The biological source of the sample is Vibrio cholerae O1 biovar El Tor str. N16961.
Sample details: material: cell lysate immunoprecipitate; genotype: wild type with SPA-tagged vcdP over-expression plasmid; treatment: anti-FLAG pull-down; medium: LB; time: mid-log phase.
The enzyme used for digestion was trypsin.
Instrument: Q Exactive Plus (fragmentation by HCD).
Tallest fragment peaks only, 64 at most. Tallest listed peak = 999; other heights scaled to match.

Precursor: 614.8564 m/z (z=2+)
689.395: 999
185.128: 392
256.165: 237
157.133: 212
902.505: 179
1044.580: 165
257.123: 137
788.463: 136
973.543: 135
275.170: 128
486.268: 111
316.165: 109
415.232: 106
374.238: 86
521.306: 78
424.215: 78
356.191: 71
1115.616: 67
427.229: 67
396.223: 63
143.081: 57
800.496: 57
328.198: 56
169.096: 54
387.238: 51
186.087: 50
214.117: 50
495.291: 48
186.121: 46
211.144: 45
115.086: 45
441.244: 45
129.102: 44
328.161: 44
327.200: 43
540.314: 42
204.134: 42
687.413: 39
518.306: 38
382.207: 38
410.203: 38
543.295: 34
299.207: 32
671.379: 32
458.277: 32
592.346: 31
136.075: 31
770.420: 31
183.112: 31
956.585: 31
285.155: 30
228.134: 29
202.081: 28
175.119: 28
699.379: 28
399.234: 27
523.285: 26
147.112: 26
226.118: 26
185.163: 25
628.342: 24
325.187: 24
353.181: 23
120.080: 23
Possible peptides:
1. IAAANVPAFVAGK [very high]
Mods: none
Molecular formula: C57H93N15O15
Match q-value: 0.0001
Species: Vibrio cholerae
Neutral mass: 1227.698 Da
What each peak is:
689.395: 999 "y7"
185.128: 392 "b2"
256.165: 237 "b3"
157.133: 212 "a2"
902.505: 179 "y9"
1044.580: 165 "y11"
257.123: 137 "internal AAN"
788.463: 136 "y8"
973.543: 135 "y10"
275.170: 128 "y3"
486.268: 111 "internal PAFVA"
316.165: 109 "internal PAF"
415.232: 106 "internal VPAF"
374.238: 86 "y4"
521.306: 78 "y5"
424.215: 78 "b5-NH3"
356.191: 71 "internal AANV"
1115.616: 67 "y12"
427.229: 67 "?"
396.223: 63 "?"
143.081: 57 "internal AA"
800.496: 57 "?"
328.198: 56 "?"
169.096: 54 "internal PA"
387.238: 51 "?"
186.087: 50 "internal AN"
214.117: 50 "internal NV"
495.291: 48 "?"
186.121: 46 "y2-H2O"
211.144: 45 "?"
115.086: 45 "internal AA-CO"
441.244: 45 "b5"
129.102: 44 "y1-H2O"
328.161: 44 "internal AAAN"
327.200: 43 "b4"
540.314: 42 "b6"
204.134: 42 "y2"
687.413: 39 "?"
518.306: 38 "?"
382.207: 38 "internal ANVP"
410.203: 38 "?"
543.295: 34 "?"
299.207: 32 "a4"
671.379: 32 "?"
458.277: 32 "?"
592.346: 31 "y6"
136.075: 31 "?"
770.420: 31 "?"
183.112: 31 "?"
956.585: 31 "?"
285.155: 30 "internal ANV"
228.134: 29 "internal VAG"
202.081: 28 "?"
175.119: 28 "?"
699.379: 28 "?"
399.234: 27 "?"
523.285: 26 "b6-NH3"
147.112: 26 "y1"
226.118: 26 "?"
185.163: 25 "?"
628.342: 24 "?"
325.187: 24 "?"
353.181: 23 "?"
120.080: 23 "F immonium"